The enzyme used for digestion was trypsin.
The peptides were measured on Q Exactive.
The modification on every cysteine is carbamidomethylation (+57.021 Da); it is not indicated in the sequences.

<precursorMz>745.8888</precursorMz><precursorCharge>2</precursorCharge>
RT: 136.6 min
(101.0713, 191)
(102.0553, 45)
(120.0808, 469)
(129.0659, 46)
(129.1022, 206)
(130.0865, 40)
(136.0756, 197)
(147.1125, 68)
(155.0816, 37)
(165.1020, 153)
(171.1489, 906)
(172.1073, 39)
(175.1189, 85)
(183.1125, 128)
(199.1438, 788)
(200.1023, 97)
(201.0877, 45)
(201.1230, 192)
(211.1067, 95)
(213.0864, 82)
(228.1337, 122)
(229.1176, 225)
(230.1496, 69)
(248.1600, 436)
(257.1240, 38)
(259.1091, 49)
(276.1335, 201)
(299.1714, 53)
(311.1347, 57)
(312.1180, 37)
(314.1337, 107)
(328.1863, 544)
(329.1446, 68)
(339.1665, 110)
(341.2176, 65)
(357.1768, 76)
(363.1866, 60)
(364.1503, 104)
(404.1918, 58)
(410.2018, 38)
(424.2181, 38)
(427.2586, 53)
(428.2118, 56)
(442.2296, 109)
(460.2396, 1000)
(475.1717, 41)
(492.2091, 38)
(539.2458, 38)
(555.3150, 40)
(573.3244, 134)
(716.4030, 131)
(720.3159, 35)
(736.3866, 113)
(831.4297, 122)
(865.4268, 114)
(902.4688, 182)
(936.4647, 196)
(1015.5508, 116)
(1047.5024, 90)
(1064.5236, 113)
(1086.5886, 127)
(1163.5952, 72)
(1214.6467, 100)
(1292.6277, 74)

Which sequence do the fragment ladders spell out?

Precursor record: m/z 745.8888 | charge 2+ | neutral mass 1489.763 Da.

The y-ion series, read from the C-terminus, with a start of 19.018 (water plus a proton):
y1 147.1125: +128.0947 = K
y2 248.1600: +101.0475 = T
y3 363.1866: +115.0266 = D
y4 460.2396: +97.0530 = P
y5 573.3244: +113.0848 = L/I
y6 736.3866: +163.0622 = Y
y7 865.4268: +129.0402 = E
y8 936.4647: +71.0379 = A
y9 1064.5236: +128.0589 = Q
y10 1163.5952: +99.0716 = V
y11 1292.6277: +129.0325 = E
From the last y ion to the whole peptide (MH+): 198.14 = maybe V + V

b ladder from the N-terminus, baseline proton = 1.007:
b2 199.1438: +198.1365 = maybe V + V
b3 328.1863: +129.0425 = E
b4 427.2586: +99.0723 = V
b5 555.3150: +128.0564 = Q

Reading, N- to C-terminus: <gap 198.1365>EVQAEYLPDTK (unresolved stretches are given as masses). Any L could be I.

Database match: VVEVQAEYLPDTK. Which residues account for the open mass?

Gap 198.1365 -> VV (198.137)
Calculated mass 1489.766 Da; observed 1489.763 Da.

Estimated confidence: almost certain, 99%
Annotation: y4 460.2396; a2 171.1489; b2 199.1438; b3 328.1863; y2 248.1600; int. VE 229.1176; y1-H2O 129.1022; Y immonium 136.0756; y8 936.4647; int. VE-CO 201.1230; Q immonium 101.0713; y5 573.3244; int. VQ 228.1337; y7 865.4268; y6 736.3866; y9 1064.5236; int. EVQ-H2O 339.1665; y4-H2O 442.2296; int. PDT 314.1337; int. AEY 364.1503; int. QA 200.1023; int. VE-H2O 211.1067; y9-NH3 1047.5024; int. PD 213.0864; int. EVQ 357.1768; y11 1292.6277; y10 1163.5952; y2-H2O 230.1496; y1 147.1125; int. QAE 329.1446; y3 363.1866; int. QAE-H2O 311.1347; int. EVQA 428.2118; b4 427.2586; int. VQA 299.1714; E immonium 102.0553; int. AE 201.0877; y1-NH3 130.0865; b5 555.3150; int. QA-CO 172.1073; int. QAEY 492.2091
Further peaks fit a co-eluting peptide: FQQALADAQSLAAR, charge 2, m/z 745.39; its peaks: y1 175.1189; b2 276.1335; b3 404.1918; y7 716.4030; y8 831.4297; y9 902.4688; y10 1015.5508; y11 1086.5886; y12 1214.6467